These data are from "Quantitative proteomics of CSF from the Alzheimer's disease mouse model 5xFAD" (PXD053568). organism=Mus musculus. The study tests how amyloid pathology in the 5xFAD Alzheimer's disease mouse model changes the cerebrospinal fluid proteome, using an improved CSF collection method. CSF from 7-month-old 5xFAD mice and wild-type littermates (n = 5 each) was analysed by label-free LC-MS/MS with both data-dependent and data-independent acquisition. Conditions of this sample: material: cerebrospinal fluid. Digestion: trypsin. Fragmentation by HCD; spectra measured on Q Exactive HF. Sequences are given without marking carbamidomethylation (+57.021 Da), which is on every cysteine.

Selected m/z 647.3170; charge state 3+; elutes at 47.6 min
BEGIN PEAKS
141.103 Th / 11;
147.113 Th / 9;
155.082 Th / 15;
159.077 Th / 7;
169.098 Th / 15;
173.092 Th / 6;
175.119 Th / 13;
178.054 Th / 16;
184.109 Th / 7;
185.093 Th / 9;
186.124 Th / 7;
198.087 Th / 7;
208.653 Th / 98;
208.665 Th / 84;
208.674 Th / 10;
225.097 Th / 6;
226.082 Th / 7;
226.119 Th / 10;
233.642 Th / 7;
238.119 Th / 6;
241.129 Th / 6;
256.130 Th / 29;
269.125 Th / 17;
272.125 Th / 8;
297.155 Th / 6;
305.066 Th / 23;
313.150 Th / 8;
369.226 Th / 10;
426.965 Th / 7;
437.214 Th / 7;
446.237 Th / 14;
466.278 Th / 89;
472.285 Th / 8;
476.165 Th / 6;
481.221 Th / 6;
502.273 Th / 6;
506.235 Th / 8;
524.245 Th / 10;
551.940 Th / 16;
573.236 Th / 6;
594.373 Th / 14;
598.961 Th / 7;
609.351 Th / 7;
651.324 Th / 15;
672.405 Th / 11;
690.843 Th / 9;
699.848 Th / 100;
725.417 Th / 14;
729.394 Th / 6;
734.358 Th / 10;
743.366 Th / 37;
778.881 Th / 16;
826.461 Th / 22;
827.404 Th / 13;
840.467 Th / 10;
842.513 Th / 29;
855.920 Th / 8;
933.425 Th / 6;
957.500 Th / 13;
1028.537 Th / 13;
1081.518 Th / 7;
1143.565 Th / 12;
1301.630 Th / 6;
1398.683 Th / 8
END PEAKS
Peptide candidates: {"AGTGPASPSADAMTMKPPPR": "99%"}
Modified residues: none
Calculated monoisotopic mass: 1938.9292 Da
Share of listed intensity explained: 57%
Protein match: Contactin-2 (Cntn2, Q61330)
Residues: 896-915
Protein's organism: Mus musculus
Order not fixed by the main ion series: A1-T3, S9-A10
Annotation: 141.103 is int PA-CO; 155.082 is int GP; 159.077 is int GT; 169.098 is int PA; 175.119 is y(1)+; 185.093 is int SP; 226.119 is int GPA; 233.642 is y(4)++; 238.119 is int TGP-H2O; 256.130 is int TGP; 269.125 is b(4)-H2O+; 272.125 is int SPS; 313.150 is int GTGP; 369.226 is y(3)+; 437.214 is b(6)-H2O+; 466.278 is y(4)+; 524.245 is b(7)-H2O+; 573.236 is int PSADAM; 594.373 is y(5)+; 651.324 is y(12)++; 690.843 is y(13)-H2O++; 699.848 is y(13)++; 725.417 is y(6)+; 734.358 is y(14)-H2O++; 743.366 is y(14)++; 778.881 is y(15)++; 826.461 is y(7)+; 827.404 is y(16)++; 855.920 is y(17)++; 957.500 is y(8)+; 1028.537 is y(9)+; 1143.565 is y(10)+; 1301.630 is y(12)+; 1398.683 is y(13)+